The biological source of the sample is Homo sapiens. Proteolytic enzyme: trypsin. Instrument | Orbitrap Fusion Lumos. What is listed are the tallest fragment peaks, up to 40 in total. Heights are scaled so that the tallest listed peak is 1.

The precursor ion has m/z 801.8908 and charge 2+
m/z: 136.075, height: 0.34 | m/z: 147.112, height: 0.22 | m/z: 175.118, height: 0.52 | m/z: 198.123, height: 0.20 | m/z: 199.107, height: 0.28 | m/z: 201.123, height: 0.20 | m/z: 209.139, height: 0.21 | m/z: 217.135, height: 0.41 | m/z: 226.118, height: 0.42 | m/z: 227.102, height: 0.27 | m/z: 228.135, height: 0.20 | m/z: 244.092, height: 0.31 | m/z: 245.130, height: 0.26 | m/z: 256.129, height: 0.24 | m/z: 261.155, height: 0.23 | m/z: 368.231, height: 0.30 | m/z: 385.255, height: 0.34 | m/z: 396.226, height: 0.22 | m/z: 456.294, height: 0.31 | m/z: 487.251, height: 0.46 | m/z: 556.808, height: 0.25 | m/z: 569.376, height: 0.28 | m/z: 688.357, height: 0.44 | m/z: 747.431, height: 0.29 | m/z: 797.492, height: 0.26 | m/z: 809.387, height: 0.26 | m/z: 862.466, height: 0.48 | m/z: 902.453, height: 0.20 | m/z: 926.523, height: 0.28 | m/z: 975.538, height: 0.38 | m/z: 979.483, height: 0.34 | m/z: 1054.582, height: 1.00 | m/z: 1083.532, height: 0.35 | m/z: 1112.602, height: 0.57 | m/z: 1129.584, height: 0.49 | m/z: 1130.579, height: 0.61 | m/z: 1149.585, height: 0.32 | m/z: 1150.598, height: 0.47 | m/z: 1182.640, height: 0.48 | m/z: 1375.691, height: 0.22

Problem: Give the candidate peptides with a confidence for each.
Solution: SSMDGAGAEEVLAPLR
Conf.: 99%
Alternative assignments: none close

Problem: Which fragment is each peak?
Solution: 175.118: y(1) | 385.255: y(3) | 456.294: y(4) | 569.376: y(5) | 797.492: y(7) | 926.523: y(8) | 1054.582: y(10) | 1182.640: y(12) | 368.231: y(3)-NH3 | 244.092: int. DGA

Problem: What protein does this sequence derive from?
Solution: Glycine--tRNA ligase (GARS1, P41250), residues 53 to 68.

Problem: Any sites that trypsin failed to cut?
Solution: There are none.

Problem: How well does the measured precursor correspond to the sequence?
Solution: Since the calculated m/z is 801.8932, the error works out to -3.0 ppm.

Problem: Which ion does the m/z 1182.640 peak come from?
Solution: The ion observed at m/z 1182.640 is y(12). It represents the last 12 residues (GAGAEEVLAPLR), charge 1+.